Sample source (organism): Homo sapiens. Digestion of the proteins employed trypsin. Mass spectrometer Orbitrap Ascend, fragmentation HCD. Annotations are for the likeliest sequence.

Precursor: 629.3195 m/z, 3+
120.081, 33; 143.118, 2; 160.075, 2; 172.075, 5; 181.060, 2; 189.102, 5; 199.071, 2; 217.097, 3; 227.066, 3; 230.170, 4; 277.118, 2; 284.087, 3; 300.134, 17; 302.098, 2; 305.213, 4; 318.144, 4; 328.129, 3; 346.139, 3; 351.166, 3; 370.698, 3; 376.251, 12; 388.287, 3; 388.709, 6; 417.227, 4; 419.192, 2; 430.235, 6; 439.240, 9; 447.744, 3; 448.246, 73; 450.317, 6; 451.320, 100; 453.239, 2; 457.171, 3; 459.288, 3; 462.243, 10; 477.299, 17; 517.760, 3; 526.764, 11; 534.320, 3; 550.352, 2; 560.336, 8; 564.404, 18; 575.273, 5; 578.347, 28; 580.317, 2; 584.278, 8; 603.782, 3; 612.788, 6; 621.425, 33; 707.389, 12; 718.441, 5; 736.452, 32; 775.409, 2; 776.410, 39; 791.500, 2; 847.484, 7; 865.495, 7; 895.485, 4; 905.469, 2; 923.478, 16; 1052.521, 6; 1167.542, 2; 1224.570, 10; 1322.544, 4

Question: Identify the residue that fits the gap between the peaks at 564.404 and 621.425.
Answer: Measured gap 57.021 versus residue mass 57.021: a match to glycine (G).

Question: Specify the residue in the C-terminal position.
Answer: Lysine, written K.

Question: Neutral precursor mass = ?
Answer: It comes to 1884.937 Da, via (m/z − 1.00728) × 3.

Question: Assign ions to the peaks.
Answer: y1 at 451.32, b5-H3PO4 at 776.41, F immonium at 120.08, y3 at 621.43, y4 at 736.45, b3 at 578.35, y2 at 564.40, b2 at 477.30, b6-H3PO4 at 923.48, b4 at 707.39, b1 at 376.25, b9-H3PO4 at 1224.57, b3-H2O at 560.34, y5 at 865.50, y5-H2O at 847.48, b7-H3PO4 at 1052.52, y4-H2O at 718.44, intact tag at 305.21, b9 at 1322.54, b2-H2O at 459.29, int(EDG-H2O) at 284.09, int(EDG) at 302.10, int(FE) at 277.12, b8-H3PO4 at 1167.54, a3 at 550.35

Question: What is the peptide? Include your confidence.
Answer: (tmtpro)-ATTES(ph)FEDGLK(tmtpro)
Confidence: 99%

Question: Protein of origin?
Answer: Nuclear receptor corepressor 1 (NCOR1, O75376), residues 1303 to 1313.

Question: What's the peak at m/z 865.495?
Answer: The peak at m/z 865.495 is y5: the last 5 residues (EDGLK), charge 1+.